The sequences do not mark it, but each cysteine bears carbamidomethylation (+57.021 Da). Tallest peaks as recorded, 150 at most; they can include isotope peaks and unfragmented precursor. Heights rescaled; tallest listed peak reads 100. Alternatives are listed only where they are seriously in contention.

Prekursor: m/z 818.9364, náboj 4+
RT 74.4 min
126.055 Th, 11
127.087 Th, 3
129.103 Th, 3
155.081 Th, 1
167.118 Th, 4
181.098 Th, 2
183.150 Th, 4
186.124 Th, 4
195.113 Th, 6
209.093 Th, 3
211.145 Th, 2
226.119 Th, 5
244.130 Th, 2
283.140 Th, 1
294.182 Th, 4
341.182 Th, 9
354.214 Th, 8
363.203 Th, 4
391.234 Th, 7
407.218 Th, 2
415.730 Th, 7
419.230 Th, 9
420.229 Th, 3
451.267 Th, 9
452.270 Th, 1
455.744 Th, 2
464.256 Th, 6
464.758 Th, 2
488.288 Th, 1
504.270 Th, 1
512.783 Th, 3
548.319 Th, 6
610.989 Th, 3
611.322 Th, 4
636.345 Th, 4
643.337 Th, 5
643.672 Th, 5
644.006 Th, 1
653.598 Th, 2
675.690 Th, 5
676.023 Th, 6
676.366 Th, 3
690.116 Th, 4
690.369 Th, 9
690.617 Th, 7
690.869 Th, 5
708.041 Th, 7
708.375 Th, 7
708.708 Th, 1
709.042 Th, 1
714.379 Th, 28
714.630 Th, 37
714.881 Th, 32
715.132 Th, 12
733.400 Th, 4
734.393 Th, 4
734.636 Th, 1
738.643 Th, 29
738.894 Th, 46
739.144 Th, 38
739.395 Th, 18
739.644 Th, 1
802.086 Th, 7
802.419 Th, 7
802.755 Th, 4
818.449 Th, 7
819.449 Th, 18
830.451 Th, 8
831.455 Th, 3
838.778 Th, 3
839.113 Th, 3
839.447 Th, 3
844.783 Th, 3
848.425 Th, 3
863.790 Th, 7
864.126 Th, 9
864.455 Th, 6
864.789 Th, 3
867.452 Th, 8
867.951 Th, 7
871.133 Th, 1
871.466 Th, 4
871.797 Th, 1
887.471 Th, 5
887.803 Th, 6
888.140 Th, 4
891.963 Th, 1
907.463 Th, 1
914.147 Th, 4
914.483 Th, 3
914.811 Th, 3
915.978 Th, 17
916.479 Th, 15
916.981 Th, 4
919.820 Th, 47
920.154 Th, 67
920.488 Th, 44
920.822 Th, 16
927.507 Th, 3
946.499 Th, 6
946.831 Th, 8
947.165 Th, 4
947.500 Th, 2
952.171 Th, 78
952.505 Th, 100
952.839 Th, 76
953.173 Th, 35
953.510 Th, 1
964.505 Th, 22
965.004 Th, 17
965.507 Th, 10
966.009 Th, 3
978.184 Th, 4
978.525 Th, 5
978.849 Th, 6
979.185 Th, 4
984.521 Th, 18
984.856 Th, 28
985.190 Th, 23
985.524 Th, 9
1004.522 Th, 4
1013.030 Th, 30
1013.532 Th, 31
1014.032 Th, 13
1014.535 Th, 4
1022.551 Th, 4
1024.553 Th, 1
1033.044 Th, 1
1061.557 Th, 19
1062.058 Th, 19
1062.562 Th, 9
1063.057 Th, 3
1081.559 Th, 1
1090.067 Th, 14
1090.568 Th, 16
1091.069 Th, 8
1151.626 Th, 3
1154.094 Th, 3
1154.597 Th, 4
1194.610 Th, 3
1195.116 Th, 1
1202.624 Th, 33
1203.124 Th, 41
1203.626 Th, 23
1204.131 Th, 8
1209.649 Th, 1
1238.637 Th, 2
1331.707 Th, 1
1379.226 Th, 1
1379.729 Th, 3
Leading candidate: [Gln->pyro-Glu]-QPLPPPAGKPQGPPPPPQGGRPHRPPQGQPPQ
How sure: 0.99
Modifications: cyclisation to pyroglutamate on the N-terminus; Mass error: +1.5 ppm; Intensity explained: 81%; Bond coverage: 20 of 31; Protein: Basic salivary proline-rich protein 3 (PRB3, Q04118); Species: Homo sapiens; Measured neutral mass: 3271.716 Da; Residues the ladder does not order: Q1-P2, P17-R21, P22-H23, P25-Q29, P31-Q32
Peak labels: 127.087 internal-GP-CO | 155.081 internal-GP | 167.118 internal-PP-CO | 181.098 a2 | 183.150 internal-PL-CO | 186.124 internal-GK | 195.113 internal-PP | 209.093 b2 | 211.145 internal-PL | 226.119 y2-H2O | 244.130 y2 | 283.140 internal-PQG | 294.182 a3 | 341.182 y3 | 354.214 internal-KPQ | 363.203 internal-PPPA | 391.234 a4 | 419.230 b4 | 451.267 internal-PPAGK | 452.270 internal-PPAGK isotope | 548.319 internal-PPPAGK | 610.989 y17+++ | 611.322 y17+++ isotope | 643.337 y18+++ | 643.672 y18+++ isotope | 644.006 y18+++ 2nd isotope | 675.690 y19+++ | 676.023 y19+++ isotope | 708.041 y20+++ | 708.375 y20+++ isotope | 708.708 y20+++ 2nd isotope | 709.042 y20+++ 3rd isotope | 738.643 y29++++ | 738.894 y29++++ isotope | 739.144 y29++++ 2nd isotope | 739.395 y29++++ 3rd isotope | 802.086 y23+++ | 802.419 y23+++ isotope | 802.755 y23+++ 2nd isotope | 844.783 y24+++ | 848.425 y8 | 863.790 y25+++ | 864.126 y25+++ isotope | 864.455 y25+++ 2nd isotope | 864.789 y25+++ 3rd isotope | 867.452 y16++ | 867.951 y16++ isotope | 887.471 y26+++ | 887.803 y26+++ isotope | 888.140 y26+++ 2nd isotope | 907.463 y17-NH3++ | 915.978 y17++ | 916.479 y17++ isotope | 916.981 y17++ 2nd isotope | 919.820 y27+++ | 920.154 y27+++ isotope | 920.488 y27+++ 2nd isotope | 920.822 y27+++ 3rd isotope | 952.171 y28+++ | 952.505 y28+++ isotope | 952.839 y28+++ 2nd isotope | 953.173 y28+++ 3rd isotope | 964.505 y18++ | 965.004 y18++ isotope | 965.507 y18++ 2nd isotope | 966.009 y18++ 3rd isotope | 978.184 b29+++ | 978.525 b29+++ isotope | 984.521 y29+++ | 984.856 y29+++ isotope | 985.190 y29+++ 2nd isotope | 985.524 y29+++ 3rd isotope | 1004.522 y9 | 1013.030 y19++ | 1013.532 y19++ isotope | 1014.032 y19++ 2nd isotope | 1014.535 y19++ 3rd isotope | 1061.557 y20++ | 1062.058 y20++ isotope | 1062.562 y20++ 2nd isotope | 1063.057 y20++ 3rd isotope | 1081.559 y21-NH3++ | 1090.067 y21++ | 1090.568 y21++ isotope | 1091.069 y21++ 2nd isotope | 1151.626 b12 | 1154.094 y22++ | 1154.597 y22++ isotope | 1202.624 y23++ | 1203.124 y23++ isotope | 1203.626 y23++ 2nd isotope | 1204.131 y23++ 3rd isotope | 1238.637 y11 | 1379.226 y27++ | 1379.729 y27++ isotope

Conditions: Sample origin: Homo sapiens. Conditions of this sample: material: stimulated saliva; extract: LysC and trypsin digest; method: nano-LC C18 reversed phase, Q Exactive HF, top12 DDA HCD. Peptide fragmentation: HCD.